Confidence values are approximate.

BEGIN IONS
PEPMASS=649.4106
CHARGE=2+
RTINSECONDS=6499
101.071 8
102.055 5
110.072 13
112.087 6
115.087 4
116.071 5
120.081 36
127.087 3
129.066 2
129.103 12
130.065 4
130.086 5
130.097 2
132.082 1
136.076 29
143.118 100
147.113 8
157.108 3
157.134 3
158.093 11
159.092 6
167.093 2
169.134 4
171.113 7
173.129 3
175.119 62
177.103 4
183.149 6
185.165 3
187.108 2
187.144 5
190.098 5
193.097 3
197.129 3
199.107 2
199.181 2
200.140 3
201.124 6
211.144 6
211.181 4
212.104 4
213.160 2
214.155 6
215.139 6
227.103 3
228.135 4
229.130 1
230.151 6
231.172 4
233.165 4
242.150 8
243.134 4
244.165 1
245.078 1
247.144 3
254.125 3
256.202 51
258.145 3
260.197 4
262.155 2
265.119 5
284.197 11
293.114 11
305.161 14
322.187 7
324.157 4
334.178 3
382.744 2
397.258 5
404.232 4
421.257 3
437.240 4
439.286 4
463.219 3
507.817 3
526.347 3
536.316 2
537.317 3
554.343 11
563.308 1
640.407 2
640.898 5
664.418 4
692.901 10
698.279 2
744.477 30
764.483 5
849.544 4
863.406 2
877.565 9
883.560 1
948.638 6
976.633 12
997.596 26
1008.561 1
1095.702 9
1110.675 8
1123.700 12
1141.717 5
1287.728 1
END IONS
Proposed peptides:
  (+57.02)-LINRPIIVFR - likely
Observed mass: 1296.807 Da
Matched peaks: Imm-R-17 112.087, Imm-F 120.081, a1 143.118, y1-18 157.108, y1-17 158.093, b1 171.113, y1 175.119, PI-28 internal 183.149, IV-28 internal 185.165, IN-28 internal 200.140, PI internal 211.144, IV internal 213.160, IN internal 228.135, VF internal 247.144, a2 256.202, b2 284.197, y2-17 305.161, y2 322.187, b6^2 382.744, y3-17 404.232, y3 421.257, b7^2 439.286, y8^2 507.817, a4 526.347, b4-17 537.317, b4 554.343, precursor-18^2 640.407, precursor-17^2 640.898, y6 744.477, b6 764.483, b7 877.565, y7-17 883.560, a8 948.638, b8 976.633, y8-17 997.596, a9 1095.702, y9-17 1110.675, b9 1123.700

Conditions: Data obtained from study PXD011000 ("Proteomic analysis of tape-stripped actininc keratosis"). Taxonomy: Homo sapiens. The sample was digested using trypsin. Acquisition details: instrument Q Exactive, fragmentation HCD.